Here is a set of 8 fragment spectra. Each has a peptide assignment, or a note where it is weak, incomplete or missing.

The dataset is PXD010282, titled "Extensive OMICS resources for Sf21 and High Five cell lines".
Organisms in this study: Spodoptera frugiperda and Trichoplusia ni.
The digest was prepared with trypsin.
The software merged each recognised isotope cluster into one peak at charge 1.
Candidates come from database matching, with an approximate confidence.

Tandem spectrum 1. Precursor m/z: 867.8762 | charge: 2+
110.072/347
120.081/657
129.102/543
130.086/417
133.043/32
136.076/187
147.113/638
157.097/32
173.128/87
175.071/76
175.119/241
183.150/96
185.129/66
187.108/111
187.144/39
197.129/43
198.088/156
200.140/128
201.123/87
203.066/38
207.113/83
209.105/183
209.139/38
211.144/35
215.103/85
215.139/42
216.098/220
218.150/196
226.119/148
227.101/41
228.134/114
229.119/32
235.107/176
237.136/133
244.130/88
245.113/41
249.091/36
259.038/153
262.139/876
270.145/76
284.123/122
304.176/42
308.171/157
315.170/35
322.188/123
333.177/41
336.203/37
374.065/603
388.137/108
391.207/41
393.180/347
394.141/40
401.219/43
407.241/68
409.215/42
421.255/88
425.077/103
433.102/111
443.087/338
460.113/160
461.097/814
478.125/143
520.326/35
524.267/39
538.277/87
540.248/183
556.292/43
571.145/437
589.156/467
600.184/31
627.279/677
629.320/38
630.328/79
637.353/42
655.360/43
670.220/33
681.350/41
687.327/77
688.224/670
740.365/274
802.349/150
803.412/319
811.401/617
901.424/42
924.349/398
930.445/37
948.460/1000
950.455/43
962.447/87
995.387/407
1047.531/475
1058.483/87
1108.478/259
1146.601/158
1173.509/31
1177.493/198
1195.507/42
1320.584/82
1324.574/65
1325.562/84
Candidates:
#1 C[+39.9949]DDSQVVHAISFMDK, 75%
Observed mass: 1733.738 Da
Peak labels: 110.072: immonium H, 120.081: immonium F, 129.102: y1-H2O, 130.086: y1-NH3, 147.113: y1, 173.128: int(IS-CO), 175.071: int(DS-CO), 185.129: int(AI), 198.088: int(SQ-H2O), 200.140: int(QV-CO), 201.123: int(IS), 203.066: int(DS), 207.113: int(SF-CO), 209.105: int(HA), 209.139: int(VH-CO), 216.098: int(SQ), 228.134: int(QV), 235.107: int(SF), 237.136: int(VH), 244.130: y2-H2O, 245.113: y2-NH3, 259.038: b2, 262.139: y2, 308.171: int(VHA), 322.188: int(HAI), 336.203: int(VVH), 374.065: b3, 393.180: y3, 394.141: int(FMD), 407.241: int(VVHA), 421.255: int(VHAI), 433.102: a4, 443.087: b4-H2O, 461.097: b4, 524.267: y9 2+, 540.248: y4, 571.145: b5-H2O, 589.156: b5, 627.279: y5, 629.320: y11-NH3 2+, 670.220: b6-H2O, 681.350: y12 2+, 688.224: b6, 740.365: y6, 811.401: y7, 924.349: b8, 930.445: y8-H2O, 948.460: y8, 995.387: b9, 1047.531: y9, 1108.478: b10, 1146.601: y10, 1177.493: b11-H2O, 1195.507: b11, 1324.574: b12-H2O

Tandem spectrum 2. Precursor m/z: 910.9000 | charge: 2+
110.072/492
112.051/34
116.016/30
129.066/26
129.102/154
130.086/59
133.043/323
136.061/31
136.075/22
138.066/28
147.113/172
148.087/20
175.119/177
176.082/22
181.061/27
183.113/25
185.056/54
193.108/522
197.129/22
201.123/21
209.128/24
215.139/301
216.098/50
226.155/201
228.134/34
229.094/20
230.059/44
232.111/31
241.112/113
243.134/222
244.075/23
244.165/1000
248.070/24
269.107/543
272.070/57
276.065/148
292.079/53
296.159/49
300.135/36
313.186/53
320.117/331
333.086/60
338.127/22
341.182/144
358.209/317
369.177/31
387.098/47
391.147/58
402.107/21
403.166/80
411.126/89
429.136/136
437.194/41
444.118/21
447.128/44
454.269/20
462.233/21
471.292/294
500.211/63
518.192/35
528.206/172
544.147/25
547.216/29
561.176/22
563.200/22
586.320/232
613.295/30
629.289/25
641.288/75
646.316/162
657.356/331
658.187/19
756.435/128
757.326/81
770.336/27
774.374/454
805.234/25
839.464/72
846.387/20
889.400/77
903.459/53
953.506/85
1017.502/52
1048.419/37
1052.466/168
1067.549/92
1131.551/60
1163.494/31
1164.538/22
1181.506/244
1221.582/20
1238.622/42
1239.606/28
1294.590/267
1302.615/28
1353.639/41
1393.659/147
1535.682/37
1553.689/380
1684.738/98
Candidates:
#1 LEC[+57.0215]DGNNNM[+15.9949]VADLNPK with an M+1 precursor, 99%
Theoretical neutral mass: 1818.7876 Da
Observed mass: 1819.785 Da (M+1 peak)
Peak labels: 129.102: y1-H2O, 130.086: y1-NH3, 133.043: immonium C(cam), 147.113: y1, 215.139: a2, 226.155: y2-H2O, 243.134: b2, 244.165: y2, 333.086: int(C[+57.0215]DG), 341.182: y3-NH3, 358.209: y3, 403.166: b3, 447.128: int(C[+57.0215]DGN), 454.269: y4-NH3, 471.292: y4, 518.192: b4, 586.320: y5, 657.356: y6, 839.464: y8-CH4SO, 903.459: y8, 953.506: y9-CH4SO, 1017.502: y9, 1067.549: y10-CH4SO, 1131.551: y10, 1302.615: y12, 1353.639: y13-CH4SO

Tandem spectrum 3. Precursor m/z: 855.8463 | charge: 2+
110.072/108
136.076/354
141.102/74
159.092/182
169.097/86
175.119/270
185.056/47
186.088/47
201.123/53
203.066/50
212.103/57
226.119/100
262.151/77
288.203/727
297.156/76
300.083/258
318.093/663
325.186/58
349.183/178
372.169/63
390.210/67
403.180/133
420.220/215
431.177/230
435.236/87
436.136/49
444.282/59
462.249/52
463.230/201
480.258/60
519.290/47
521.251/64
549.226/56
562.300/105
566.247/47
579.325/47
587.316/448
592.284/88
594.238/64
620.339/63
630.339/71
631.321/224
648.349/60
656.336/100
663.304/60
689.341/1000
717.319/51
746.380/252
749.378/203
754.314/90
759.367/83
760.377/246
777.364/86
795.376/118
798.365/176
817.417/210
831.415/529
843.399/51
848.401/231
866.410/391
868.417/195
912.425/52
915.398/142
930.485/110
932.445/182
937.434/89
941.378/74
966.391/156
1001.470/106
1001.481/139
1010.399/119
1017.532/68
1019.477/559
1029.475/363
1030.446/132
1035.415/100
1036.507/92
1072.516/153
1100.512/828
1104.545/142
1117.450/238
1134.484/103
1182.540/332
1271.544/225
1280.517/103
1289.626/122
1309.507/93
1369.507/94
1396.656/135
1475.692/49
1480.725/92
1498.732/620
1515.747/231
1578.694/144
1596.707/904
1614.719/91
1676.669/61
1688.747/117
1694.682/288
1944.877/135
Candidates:
#1 DSDLYSDAGS[+79.9663]TVASSR, 95%
Theoretical neutral mass: 1709.6782 Da
Error: -0.1 ppm
Observed mass: 1709.678 Da
Peak labels: 136.076: immonium Y, 175.119: y1, 185.056: b2-H2O, 203.066: b2, 262.151: y2, 300.083: b3-H2O, 318.093: b3, 349.183: y3, 403.180: a4, 420.220: y4, 431.177: b4, 519.290: y5, 566.247: a5, 594.238: b5, 620.339: y6, 746.380: y8-H3PO4, 817.417: y9-H3PO4, 915.398: y9, 932.445: y10-H3PO4, 1019.477: y11-H3PO4, 1117.450: y11, 1182.540: y12-H3PO4, 1280.517: y12

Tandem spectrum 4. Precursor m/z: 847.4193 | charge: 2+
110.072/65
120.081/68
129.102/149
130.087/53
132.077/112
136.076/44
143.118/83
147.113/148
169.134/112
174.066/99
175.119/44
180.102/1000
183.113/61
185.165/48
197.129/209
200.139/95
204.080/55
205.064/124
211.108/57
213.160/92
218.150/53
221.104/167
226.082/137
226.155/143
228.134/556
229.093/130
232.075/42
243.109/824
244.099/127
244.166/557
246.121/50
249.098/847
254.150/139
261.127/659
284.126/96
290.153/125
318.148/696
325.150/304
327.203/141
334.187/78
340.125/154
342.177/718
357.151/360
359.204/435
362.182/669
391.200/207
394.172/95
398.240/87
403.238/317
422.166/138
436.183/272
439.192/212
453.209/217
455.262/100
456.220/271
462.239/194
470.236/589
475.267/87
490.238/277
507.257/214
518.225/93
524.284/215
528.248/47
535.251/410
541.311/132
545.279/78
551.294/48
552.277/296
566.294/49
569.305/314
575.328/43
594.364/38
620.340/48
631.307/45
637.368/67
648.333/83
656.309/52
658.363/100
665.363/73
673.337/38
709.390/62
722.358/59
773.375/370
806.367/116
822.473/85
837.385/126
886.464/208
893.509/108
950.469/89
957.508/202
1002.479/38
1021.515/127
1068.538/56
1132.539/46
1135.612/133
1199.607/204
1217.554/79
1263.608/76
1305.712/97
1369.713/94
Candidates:
#1 LM[+15.9949]GINQAIDM[+31.9898]IAMPK, 55%
#2 LM[+15.9949]GINQAIDMIAM[+31.9898]PK, 35%
Observed mass: 1692.824 Da
Peak labels (top candidate): 129.102: y1-H2O, 130.087: y1-NH3, 147.113: y1, 197.129: b2-CH4SO, 226.155: y2-H2O, 244.166: y2, 254.150: b3-CH4SO, 261.127: b2, 290.153: a3, 318.148: b3, 528.248: b5-NH3, 545.279: b5, 656.309: b6-NH3, 673.337: b6, 722.358: y6, 837.385: y7, 950.469: y8, 1021.515: y9, 1132.539: y10-NH3, 1263.608: y11

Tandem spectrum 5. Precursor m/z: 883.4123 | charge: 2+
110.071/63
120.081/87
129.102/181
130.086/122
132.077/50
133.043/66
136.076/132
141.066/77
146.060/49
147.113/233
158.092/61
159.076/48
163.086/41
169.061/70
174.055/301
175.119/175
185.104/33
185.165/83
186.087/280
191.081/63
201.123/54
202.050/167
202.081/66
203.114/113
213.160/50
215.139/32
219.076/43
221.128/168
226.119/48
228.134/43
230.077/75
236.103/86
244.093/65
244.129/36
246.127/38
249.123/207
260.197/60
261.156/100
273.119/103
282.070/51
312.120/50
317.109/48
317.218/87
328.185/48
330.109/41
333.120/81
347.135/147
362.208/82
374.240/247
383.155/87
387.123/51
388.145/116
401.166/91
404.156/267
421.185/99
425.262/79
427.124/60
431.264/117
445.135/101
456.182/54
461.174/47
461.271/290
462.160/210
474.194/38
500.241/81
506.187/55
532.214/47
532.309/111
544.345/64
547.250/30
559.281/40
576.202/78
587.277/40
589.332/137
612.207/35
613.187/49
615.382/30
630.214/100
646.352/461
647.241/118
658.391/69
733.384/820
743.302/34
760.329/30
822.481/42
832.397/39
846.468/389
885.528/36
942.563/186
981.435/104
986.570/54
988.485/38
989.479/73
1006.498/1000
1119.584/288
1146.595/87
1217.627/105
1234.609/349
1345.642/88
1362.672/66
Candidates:
#1 ANW[+31.9898]QDIC[+57.0215]LSGGASGGIK, 90%
Theoretical neutral mass: 1764.8101 Da
Error: -0.0 ppm
Observed mass: 1764.810 Da
Peak labels: 129.102: y1-H2O, 130.086: y1-NH3, 133.043: immonium C(cam), 141.066: int(AS-H2O), 147.113: y1, 158.092: a2, 159.076: int(AS), 169.061: b2-NH3, 186.087: b2, 201.123: int(LS), 202.081: int(SGG), 228.134: int(GGI), 244.093: int(QD), 260.197: y2, 273.119: int(SGGA), 317.218: y3, 333.120: int(NW[+31.9898]), 347.135: int(W[+31.9898]Q), 374.240: y4, 404.156: b3, 461.271: y5, 462.160: int(W[+31.9898]QD), 532.214: b4, 532.309: y6, 576.202: int(NW[+31.9898]QD), 589.332: y7, 630.214: b5-NH3, 646.352: y8, 647.241: b5, 733.384: y9, 743.302: b6-NH3, 760.329: b6, 846.468: y10, 988.485: y11-H2O, 989.479: y11-NH3, 1006.498: y11, 1119.584: y12, 1234.609: y13, 1345.642: y14-NH3, 1362.672: y14

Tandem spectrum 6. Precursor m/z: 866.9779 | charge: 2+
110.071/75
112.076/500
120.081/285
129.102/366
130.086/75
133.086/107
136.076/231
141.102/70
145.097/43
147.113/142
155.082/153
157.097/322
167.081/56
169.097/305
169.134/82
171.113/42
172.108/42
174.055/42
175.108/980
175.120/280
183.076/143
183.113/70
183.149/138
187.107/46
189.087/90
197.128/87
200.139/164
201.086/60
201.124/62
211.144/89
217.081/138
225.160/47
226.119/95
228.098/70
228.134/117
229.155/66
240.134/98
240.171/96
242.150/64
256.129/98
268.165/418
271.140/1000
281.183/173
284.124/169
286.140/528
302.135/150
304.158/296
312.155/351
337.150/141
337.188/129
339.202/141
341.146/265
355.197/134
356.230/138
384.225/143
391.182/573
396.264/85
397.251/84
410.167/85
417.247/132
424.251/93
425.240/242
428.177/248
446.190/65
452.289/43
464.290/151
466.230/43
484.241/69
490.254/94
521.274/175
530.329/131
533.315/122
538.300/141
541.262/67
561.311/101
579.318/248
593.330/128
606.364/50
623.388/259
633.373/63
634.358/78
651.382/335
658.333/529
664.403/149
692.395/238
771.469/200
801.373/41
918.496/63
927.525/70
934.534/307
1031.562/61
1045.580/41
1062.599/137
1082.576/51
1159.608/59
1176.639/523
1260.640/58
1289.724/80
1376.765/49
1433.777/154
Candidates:
#1 GVNLPGLPVDLPAVS[+27.9949]EK, 45%
#2 GVNLPGLPVDLPAVSEK[+27.9949], 25%
Observed mass: 1731.941 Da
Peak labels (top candidate): 129.102: a2, 130.086: y1-NH3, 147.113: y1, 157.097: b2, 268.165: int(LPG), 271.140: b3, 286.140: int(AVS[+27.9949]), 312.155: int(PVD), 356.230: a4, 384.225: b4, 391.182: y3, 425.240: int(LPVD), 464.290: int(PGLPV), 490.254: y4, 521.274: b6-NH3, 538.300: b6, 579.318: int(PGLPVD), 593.330: int(PVDLPA), 623.388: a7, 633.373: b7-H2O, 634.358: b7-NH3, 651.382: b7, 658.333: y6, 1082.576: y10

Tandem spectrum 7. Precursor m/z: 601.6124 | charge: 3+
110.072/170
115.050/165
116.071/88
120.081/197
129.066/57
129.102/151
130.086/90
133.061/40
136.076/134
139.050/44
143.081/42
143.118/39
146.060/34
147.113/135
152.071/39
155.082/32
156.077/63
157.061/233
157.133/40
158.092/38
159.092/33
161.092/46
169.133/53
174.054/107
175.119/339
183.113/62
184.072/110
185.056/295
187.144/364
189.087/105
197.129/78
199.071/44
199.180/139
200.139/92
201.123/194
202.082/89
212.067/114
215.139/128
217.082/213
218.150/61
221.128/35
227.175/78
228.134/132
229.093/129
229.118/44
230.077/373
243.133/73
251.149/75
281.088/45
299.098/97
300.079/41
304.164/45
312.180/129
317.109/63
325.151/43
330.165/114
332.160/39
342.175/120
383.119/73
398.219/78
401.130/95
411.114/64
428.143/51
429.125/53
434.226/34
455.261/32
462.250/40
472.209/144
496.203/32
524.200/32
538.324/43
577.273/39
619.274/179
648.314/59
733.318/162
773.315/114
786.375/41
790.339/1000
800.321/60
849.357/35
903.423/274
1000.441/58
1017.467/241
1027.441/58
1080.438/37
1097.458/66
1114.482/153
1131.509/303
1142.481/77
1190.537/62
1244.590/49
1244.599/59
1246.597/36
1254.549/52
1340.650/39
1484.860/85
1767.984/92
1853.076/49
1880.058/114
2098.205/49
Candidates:
#1 NN[+0.9840]SELLNNLGNFC[+57.0215]HR, 70%
#2 N[+0.9840]NSELLNNLGNFC[+57.0215]HR, 15%
Observed mass: 1801.815 Da
Peak labels (top candidate): 110.072: immonium H, 120.081: immonium F, 158.092: y1-NH3, 175.119: y1, 189.087: int(SE-CO), 199.071: int(SE-H2O), 199.180: int(LL-CO), 200.139: int(LN-CO), 202.082: a2, 212.067: b2-H2O, 215.139: int(EL-CO), 217.082: int(SE), 227.175: int(LL), 228.134: int(LN), 229.093: int(NN), 230.077: b2, 243.133: int(EL), 299.098: b3-H2O, 300.079: b3-NH3, 312.180: y2, 317.109: b3, 330.165: int(SEL), 342.175: int(LNN), 428.143: b4-H2O, 429.125: b4-NH3, 455.261: int(LLNN), 472.209: y3, 619.274: y4, 733.318: y5, 773.315: y6-NH3, 790.339: y6, 903.423: y7, 1000.441: y8-NH3, 1017.467: y8, 1114.482: y9-NH3, 1131.509: y9, 1244.599: y10, 1340.650: y11-NH3

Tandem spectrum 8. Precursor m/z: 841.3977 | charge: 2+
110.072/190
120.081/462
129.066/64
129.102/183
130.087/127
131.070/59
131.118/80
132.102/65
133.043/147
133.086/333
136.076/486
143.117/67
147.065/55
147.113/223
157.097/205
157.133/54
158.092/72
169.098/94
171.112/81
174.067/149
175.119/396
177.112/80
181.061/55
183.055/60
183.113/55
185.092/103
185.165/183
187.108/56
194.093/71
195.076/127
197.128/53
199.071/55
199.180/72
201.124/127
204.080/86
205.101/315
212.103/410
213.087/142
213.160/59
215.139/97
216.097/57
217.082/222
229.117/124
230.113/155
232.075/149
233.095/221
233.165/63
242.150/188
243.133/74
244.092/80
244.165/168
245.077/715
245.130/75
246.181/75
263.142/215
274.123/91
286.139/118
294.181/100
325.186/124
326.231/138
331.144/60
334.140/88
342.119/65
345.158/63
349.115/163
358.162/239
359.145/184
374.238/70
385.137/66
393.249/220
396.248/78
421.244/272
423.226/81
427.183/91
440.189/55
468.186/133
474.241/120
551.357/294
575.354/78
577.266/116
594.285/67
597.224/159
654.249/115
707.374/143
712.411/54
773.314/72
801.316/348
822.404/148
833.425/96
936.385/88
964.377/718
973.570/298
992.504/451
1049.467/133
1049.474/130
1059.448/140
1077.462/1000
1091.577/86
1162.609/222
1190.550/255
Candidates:
#1 TNDHEGFYLIQTML, 99%
Theoretical neutral mass: 1680.7818 Da
Error: -0.5 ppm
Observed mass: 1680.781 Da
Peak labels: 110.072: immonium H, 120.081: immonium F, 132.102: y1, 136.076: immonium Y, 199.071: b2-NH3, 216.097: b2, 245.130: y2-H2O, 263.142: y2, 334.140: int(EGF), 440.189: a4, 468.186: b4, 474.241: y4-H2O, 597.224: b5, 654.249: b6, 801.316: b7, 936.385: a8, 964.377: b8, 1049.467: a9, 1059.448: b9-H2O, 1077.462: b9, 1190.550: b10